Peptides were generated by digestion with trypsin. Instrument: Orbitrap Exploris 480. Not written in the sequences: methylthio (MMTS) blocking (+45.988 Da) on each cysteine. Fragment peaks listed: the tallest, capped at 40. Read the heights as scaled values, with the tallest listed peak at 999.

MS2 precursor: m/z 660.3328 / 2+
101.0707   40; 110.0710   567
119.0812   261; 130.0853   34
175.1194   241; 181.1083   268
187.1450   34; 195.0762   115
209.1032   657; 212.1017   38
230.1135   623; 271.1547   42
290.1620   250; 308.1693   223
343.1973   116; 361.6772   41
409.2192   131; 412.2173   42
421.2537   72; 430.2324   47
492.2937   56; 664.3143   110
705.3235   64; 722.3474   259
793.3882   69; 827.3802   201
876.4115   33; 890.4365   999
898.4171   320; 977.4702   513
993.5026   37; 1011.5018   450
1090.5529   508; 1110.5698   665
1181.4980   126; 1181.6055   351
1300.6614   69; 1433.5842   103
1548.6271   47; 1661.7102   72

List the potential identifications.
TQLSPAPTDSFR (99%)

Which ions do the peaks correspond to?
101.0707 → Q immonium
175.1194 → y1
212.1017 → b2-H2O
230.1135 → b2
343.1973 → b3
361.6772 → y6^2+
409.2192 → y3
412.2173 → b4-H2O
430.2324 → b4
705.3235 → y6-NH3
722.3474 → y6
793.3882 → y7
890.4365 → y8
977.4702 → y9
1090.5529 → y10

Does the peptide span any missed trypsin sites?
None present.

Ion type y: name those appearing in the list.
y1, y3, y6, y7, y8, y9 and y10.

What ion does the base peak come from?
m/z 890.4365 is identified as y8, representing the last 8 residues (PAPTDSFR), charge 1+.

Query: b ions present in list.
b2, b3 and b4.